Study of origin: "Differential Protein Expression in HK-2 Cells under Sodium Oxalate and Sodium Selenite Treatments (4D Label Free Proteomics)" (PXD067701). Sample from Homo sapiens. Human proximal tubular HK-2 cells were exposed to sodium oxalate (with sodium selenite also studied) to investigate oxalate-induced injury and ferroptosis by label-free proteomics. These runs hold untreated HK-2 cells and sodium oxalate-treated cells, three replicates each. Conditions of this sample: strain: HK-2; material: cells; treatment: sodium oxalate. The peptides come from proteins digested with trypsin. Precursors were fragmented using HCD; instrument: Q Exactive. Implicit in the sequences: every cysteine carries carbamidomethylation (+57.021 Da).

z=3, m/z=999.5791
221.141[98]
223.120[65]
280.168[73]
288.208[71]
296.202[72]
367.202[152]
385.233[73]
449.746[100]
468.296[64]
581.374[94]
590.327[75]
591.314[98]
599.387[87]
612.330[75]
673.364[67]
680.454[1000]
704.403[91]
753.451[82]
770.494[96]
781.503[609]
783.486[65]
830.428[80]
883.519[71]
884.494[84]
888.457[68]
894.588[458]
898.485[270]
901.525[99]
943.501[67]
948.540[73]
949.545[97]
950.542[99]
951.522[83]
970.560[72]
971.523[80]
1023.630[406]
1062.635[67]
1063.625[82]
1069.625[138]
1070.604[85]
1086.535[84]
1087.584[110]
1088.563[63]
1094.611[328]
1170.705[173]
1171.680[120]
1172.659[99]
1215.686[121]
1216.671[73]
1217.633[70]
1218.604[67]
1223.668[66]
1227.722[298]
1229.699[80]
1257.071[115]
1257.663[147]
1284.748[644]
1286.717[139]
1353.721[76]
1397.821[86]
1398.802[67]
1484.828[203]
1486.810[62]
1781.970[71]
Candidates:
- VTLATLK[Carbamyl]MSVQPTVSLGGFEITPPVVLR	90%
Modified residues: carbamylation on K7
Calculated monoisotopic mass: 2995.6780 Da
Precursor mass error: +12.5 ppm
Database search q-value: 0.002
Protein: Nucleophosmin (NPM1, P06748)
Location: 74-101
Species: Homo sapiens
What each peak is:
- y2, 288.208
- b3-H2O, 296.202
- b6-H2O, 581.374
- b6, 599.387
- y6, 680.454
- b7-NH3, 753.451
- b7, 770.494
- y7, 781.503
- b8-H2O, 883.519
- b8-NH3, 884.494
- y8, 894.588
- b8, 901.525
- b9-H2O, 970.560
- b9-NH3, 971.523
- y9, 1023.630
- b10-H2O, 1069.625
- b10-NH3, 1070.604
- y10, 1170.705
- b11, 1215.686
- y11, 1227.722
- y12, 1284.748
- y13, 1397.821
- y26^2, 1398.802